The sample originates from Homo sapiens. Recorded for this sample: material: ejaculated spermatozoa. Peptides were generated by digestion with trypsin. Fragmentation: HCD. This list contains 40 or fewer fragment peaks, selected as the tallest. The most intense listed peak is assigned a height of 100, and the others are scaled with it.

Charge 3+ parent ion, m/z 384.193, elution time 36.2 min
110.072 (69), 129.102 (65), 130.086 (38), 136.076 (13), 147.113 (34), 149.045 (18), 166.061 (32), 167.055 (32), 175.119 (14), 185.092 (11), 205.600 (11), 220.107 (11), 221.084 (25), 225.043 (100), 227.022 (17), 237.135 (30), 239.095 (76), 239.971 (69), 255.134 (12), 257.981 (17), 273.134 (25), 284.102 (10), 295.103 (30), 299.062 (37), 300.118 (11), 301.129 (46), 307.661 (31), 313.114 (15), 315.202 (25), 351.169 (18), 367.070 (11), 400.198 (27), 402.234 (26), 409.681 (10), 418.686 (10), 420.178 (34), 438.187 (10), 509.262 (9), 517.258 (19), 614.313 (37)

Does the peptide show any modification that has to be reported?
No, there is none to report.

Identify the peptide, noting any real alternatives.
1. VHYHPDSPAK (0.99)

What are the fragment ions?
{"imm H": 110.07, "y1-H2O+": 129.10, "y1-NH3+": 130.09, "y6+": 614.31, "y1+": 147.11, "y6++": 307.66, "b2+": 237.14, "b3+": 400.20, "y4+": 402.23, "y3+": 315.20, "y5+": 517.26, "y9+++": 351.17, "imm Y": 136.08, "int. PDS": 300.12, "int. HYH": 438.19, "b7-H2O++": 409.68, "b7++": 418.69}